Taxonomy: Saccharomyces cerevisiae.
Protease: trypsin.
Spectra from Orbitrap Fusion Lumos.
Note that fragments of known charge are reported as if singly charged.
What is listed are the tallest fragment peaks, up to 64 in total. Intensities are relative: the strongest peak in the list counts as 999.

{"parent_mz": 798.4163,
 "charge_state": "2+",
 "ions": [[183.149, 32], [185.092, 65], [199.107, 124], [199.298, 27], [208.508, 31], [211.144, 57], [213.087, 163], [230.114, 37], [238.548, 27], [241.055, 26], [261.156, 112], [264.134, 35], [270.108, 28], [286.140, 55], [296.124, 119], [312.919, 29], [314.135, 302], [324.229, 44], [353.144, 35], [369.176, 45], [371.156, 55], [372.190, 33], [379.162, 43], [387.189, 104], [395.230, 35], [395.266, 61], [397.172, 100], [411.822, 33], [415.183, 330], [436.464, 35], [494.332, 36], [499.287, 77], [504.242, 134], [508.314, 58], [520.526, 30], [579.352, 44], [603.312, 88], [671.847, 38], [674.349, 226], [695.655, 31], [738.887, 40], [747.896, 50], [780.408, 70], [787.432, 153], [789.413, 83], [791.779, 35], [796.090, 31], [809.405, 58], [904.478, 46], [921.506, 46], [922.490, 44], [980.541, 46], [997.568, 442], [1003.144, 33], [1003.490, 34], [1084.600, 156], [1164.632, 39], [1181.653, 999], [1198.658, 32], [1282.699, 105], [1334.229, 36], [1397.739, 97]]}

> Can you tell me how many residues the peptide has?
Length: 15 residues.

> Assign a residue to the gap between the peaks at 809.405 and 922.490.
Difference 113.085, in line with leucine or isoleucine (L/I) (residue mass 113.084).

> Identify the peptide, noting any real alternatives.
TPDTPSPLIAVNENK [almost certain]

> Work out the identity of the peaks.
261.16: y2
504.24: y4
603.31: y5
674.35: y6
787.43: y7
997.57: y9
499.29: y9 2+
1084.60: y10
1181.65: y11
1282.70: y12
1397.74: y13
747.90: y14 2+
199.11: b2
314.14: b3
415.18: b4
809.41: b8
922.49: b9
372.19: y3-H2O
980.54: y9-NH3
1164.63: y11-NH3
738.89: y14-H2O 2+
296.12: b3-H2O
397.17: b4-H2O
904.48: b9-H2O
286.14: a3
387.19: a4
789.41: precursor-H2O 2+
183.15: PL-CO internal
185.09: PS internal
211.14: PL internal
213.09: PD internal
324.23: PLI internal
395.23: PSPL internal
395.27: PLIA internal
494.33: PLIAV internal
508.31: PSPLI internal
579.35: PSPLIA internal

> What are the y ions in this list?
y2, y4, y5, y6, y7, y9, y10, y11, y12, y13 and y14.

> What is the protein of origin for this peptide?
ATP-dependent 6-phosphofructokinase subunit beta (PFK2, P16862), residues 511 to 525.

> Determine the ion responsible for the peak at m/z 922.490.
The peak at m/z 922.490 belongs to b9, i.e. the first 9 residues (TPDTPSPLI), charge 1+.